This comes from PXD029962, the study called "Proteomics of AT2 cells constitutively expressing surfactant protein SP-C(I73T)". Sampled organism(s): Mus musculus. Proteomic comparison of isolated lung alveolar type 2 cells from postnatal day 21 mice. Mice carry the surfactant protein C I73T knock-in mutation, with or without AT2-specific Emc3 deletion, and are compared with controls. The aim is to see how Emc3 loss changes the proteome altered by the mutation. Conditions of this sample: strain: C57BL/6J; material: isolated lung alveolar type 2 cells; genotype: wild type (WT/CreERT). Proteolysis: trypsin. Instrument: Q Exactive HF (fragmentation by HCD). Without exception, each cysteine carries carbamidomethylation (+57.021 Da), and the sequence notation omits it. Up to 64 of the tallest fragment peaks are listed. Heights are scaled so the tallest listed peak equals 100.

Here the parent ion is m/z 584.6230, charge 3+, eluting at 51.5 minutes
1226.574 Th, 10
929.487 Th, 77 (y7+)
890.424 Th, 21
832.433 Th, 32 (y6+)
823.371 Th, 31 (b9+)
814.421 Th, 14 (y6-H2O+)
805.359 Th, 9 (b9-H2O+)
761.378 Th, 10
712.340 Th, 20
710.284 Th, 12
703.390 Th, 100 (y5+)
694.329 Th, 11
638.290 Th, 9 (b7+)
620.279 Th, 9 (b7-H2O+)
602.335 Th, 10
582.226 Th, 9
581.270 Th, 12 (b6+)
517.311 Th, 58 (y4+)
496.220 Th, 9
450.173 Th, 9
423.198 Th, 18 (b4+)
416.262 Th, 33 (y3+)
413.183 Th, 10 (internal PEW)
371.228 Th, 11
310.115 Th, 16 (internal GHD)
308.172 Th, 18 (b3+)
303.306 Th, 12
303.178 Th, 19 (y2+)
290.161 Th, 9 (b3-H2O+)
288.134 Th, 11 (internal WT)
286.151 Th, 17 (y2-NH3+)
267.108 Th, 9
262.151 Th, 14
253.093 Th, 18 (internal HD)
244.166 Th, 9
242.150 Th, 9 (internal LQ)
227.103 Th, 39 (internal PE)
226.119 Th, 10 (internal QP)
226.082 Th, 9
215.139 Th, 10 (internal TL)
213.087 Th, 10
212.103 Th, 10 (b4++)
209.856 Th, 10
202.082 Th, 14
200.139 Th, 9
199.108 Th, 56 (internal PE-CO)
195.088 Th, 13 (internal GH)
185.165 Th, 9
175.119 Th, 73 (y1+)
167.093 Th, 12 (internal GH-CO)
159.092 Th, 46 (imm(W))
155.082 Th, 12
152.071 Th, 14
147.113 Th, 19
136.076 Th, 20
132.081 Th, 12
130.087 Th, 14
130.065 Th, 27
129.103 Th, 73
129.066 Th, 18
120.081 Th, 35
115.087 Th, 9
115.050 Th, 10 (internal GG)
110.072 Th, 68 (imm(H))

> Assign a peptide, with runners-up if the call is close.
#1 IGHDGTGGQPEWTLQR [99%]

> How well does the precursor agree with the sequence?
The mass error is +4.8 ppm, as the calculated m/z is 584.6202.